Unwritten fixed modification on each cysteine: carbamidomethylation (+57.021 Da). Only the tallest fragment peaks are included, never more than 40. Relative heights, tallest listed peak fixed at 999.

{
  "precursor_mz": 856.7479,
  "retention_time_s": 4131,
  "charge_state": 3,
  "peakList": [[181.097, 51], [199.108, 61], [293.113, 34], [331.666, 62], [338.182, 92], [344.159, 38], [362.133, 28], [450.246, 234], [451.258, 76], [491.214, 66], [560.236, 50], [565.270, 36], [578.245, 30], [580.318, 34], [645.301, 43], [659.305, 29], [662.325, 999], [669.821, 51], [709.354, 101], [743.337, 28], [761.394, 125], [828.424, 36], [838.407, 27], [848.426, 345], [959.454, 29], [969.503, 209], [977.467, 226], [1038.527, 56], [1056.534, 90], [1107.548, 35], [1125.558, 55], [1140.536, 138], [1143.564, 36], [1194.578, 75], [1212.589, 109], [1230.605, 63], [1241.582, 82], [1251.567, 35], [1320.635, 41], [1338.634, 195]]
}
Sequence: LSHIEEFISSSPTYESVPDFQR
Confidence: very high, 99%
Chemical formula: C115H170N28O39; Theoretical neutral mass: 2567.2180 Da; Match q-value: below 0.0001; From protein: AMP deaminase 1 (Ampd1, Q3V1D3); Residues: 94-115; Measured neutral mass: 2567.222 Da
Fragment annotation: 181.097 = int PT-H2O, 199.108 = int PT, 293.113 = int YE, 331.666 = y5^2+, 338.182 = b3, 450.246 = y3, 491.214 = int PTYE, 565.270 = y4, 578.245 = int PTYES, 645.301 = y5-NH3, 662.325 = y5, 669.821 = y11^2+, 709.354 = b6, 761.394 = y6, 838.407 = b7-H2O, 848.426 = y7, 959.454 = y8-H2O, 969.503 = b8, 977.467 = y8, 1038.527 = b9-H2O, 1056.534 = b9, 1125.558 = b10-H2O, 1140.536 = y9, 1143.564 = b10, 1212.589 = b11-H2O, 1230.605 = b11, 1241.582 = y10, 1320.635 = y11-H2O, 1338.634 = y11

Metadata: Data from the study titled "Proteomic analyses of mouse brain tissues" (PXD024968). The specimen is from Mus musculus. The proteins underwent trypsin digestion. Instrument = Q Exactive HF; fragmentation = HCD.